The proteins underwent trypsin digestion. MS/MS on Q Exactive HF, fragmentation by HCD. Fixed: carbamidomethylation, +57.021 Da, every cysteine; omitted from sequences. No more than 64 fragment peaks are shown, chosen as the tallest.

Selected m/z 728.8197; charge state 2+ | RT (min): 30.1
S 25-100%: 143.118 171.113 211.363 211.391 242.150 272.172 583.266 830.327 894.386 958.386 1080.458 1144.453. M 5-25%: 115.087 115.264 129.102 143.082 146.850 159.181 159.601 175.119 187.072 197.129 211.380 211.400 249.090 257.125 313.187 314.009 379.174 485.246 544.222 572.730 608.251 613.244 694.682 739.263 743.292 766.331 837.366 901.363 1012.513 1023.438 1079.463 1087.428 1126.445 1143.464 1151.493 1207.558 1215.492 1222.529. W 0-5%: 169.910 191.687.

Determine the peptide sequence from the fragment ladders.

Precursor neutral mass is 1455.625 Da (m/z 728.8197, charge state 2+).

Take water plus a proton (19.018) as the start and read the y series from the C-terminus:
y1 175.119: +156.101 = R
y3 379.174: +204.055 = a gap (could be G + M(+15.99), in either order)
y5 583.266: +204.092 = a gap (could be F + G, in either order)
y6 743.292: +160.026 = C(+57.02)
y7 830.327: +87.035 = S
y8 901.363: +71.036 = A
y9 958.386: +57.023 = G
y10 1087.428: +129.042 = maybe E
y11 1144.453: +57.025 = G
y12 1215.492: +71.039 = A
The gap from the last y ion to the whole peptide (MH+) is 241.14, which corresponds to a gap (could be L/I + Q, in either order)

b series, reading in from the N-terminus, initial value a proton (1.007):
b2 171.113: +170.106 = a gap (could be A + V, or G + L/I, in either order)
b3 242.150: +71.037 = A
b4 313.187: +71.037 = A

Result: [gap 170.106]AAG[gap 129.042]GASC[gap 204.092][gap 204.055]R, incomplete where a mass is shown.

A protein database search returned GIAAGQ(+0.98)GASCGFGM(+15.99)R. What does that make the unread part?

The gap of 170.106 is GI, calculated 170.106.
The gap of 129.042 is Q(+0.98), calculated 129.043.
The gap of 204.092 is GF, calculated 204.090.
The gap of 204.055 is GM(+15.99), calculated 204.057.
Peptide mass: 1455.623 Da (calculated).

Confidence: confident, 99%
Assignments:
b3	242.150
b2	171.113
y11	1144.453
a2	143.118
y7	830.327
y11-CH4SO	1080.458
y9	958.386
y5	583.266
y9-CH4SO	894.386
y7-CH4SO	766.331
y6	743.292
y8	901.363
y10	1087.428
y10++	544.222
y8-CH4SO	837.366
y11++	572.730
y12	1215.492
b4	313.187
y12-CH4SO	1151.493
internal GQ(+0.98)	187.072
y1	175.119
y10-CH4SO	1023.438
y12++	608.251
y3	379.174
y11-H2O	1126.445
internal AA-CO	115.087
y13-CH4SO	1222.529
internal AA	143.082